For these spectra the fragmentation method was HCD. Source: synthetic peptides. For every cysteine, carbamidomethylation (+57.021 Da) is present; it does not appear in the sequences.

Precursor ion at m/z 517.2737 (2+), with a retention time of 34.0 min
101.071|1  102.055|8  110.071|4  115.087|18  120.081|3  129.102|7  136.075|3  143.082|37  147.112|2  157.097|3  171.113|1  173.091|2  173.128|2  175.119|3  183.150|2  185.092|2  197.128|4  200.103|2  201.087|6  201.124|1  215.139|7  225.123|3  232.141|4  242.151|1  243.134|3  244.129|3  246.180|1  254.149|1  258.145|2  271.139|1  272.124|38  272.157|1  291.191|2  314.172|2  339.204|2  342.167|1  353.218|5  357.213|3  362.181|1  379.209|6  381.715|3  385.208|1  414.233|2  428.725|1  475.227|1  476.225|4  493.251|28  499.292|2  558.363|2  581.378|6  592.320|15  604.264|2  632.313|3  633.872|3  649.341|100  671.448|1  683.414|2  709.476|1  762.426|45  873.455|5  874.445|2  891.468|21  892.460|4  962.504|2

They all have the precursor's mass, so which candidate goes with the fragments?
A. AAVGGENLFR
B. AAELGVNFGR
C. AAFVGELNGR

Candidate B. b and y ion matches: 5 for A, 13 for B and 5 for C.

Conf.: very strong
Annotation: 102.06: E immonium, 115.09: a2, 120.08: F immonium, 129.10: internal-GV-CO, 143.08: b2, 157.10: internal-GV, 171.11: internal-LG, 173.09: internal-AE-CO, 175.12: y1, 201.09: internal-AE, 215.14: internal-EL-CO, 225.12: internal-EL-H2O, 232.14: y2, 243.13: internal-EL, 244.13: a3, 271.14: internal-GVN, 272.12: b3, 314.17: internal-AEL, 357.21: a4, 362.18: y3-NH3, 379.21: y3, 381.72: y7 2+, 385.21: b4, 476.23: y4-NH3, 493.25: y4, 592.32: y5, 632.31: y6-NH3, 649.34: y6, 762.43: y7, 873.46: y8-H2O, 874.45: y8-NH3, 891.47: y8, 962.50: y9